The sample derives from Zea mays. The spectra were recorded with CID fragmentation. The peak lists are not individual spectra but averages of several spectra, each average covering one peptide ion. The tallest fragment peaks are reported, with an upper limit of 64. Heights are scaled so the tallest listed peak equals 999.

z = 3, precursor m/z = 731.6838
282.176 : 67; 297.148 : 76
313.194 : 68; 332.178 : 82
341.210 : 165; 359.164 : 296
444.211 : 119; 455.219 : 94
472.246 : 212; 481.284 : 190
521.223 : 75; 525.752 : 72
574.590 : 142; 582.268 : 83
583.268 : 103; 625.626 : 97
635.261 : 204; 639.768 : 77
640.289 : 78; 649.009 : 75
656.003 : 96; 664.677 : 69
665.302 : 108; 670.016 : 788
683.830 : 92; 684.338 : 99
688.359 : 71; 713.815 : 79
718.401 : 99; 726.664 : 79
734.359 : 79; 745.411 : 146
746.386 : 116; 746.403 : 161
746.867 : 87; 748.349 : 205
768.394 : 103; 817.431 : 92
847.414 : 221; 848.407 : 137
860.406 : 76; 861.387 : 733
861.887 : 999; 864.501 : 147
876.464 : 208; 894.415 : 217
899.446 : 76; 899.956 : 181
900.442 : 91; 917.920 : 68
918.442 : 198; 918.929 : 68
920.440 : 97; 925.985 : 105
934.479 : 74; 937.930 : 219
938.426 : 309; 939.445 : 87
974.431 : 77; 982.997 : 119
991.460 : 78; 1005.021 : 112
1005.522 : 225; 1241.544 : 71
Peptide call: NPFLPQAFN(deam)NMAVIC(cam)HYR (confidence 90%) / NPFLPQAFNN(deam)MAVIC(cam)HYR (confidence 5%)
Same sequence; the site is what is uncertain.
Mods: deamidation on N9 and carbamidomethylation on C15; Theoretical neutral mass: 2192.0296 Da; From protein: Photosystem I assembly protein Ycf3 (ycf3, P27324); Position in protein: 102-119; Protein's organism: Zea mays; Order not fixed by the main ion series: N1-P2, P5-A7, N10-M11, C15-R18
Annotation for the leading candidate: internal PQA (297.148), b3 (359.164), internal PQAF (444.211), b4-NH3 (455.219), b4 (472.246), y9 2+ (582.268), y4 (635.261), y10 2+ (639.768), y5 (748.349), b7 (768.394), y6 (847.414), y6 M+1 (848.407), y14 2+ (861.387), y14 2+ M+1 (861.887), y15 2+ (917.920), y7 (918.442), y16 2+ (991.460)